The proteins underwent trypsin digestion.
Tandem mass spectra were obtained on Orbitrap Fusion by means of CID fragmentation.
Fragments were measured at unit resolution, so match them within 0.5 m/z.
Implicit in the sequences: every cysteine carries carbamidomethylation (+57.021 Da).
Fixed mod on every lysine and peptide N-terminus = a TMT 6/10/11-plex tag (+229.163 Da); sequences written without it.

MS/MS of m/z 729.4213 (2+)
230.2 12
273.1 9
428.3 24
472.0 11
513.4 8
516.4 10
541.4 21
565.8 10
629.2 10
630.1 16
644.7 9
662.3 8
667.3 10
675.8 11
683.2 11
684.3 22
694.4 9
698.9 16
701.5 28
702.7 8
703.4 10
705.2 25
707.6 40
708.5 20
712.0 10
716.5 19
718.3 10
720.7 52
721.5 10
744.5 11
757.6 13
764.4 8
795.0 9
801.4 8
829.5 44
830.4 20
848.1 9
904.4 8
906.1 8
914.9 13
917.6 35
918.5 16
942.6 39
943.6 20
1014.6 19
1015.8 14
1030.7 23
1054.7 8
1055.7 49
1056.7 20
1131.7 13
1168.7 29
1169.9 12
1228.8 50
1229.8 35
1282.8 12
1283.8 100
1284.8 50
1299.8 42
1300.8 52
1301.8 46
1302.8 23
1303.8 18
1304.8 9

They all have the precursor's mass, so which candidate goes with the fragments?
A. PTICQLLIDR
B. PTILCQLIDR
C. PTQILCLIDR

A, sequence PTICQLLIDR. b and y ions that find a matching peak: 15 for A, 12 for B and 9 for C.

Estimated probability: 99%
Annotation:
428.3	b2
513.4	a3
516.4	y4
541.4	b3
701.5	b4
702.7	b4 13C
720.7	p-H2O(2+)
757.6	y6
801.4	a5
829.5	b5
830.4	b5 13C
917.6	y7
918.5	y7 13C
942.6	b6
943.6	b6 13C
1030.7	y8
1055.7	b7
1056.7	b7 13C
1131.7	y9
1168.7	b8
1169.9	b8 13C
1283.8	b9
1284.8	b9 13C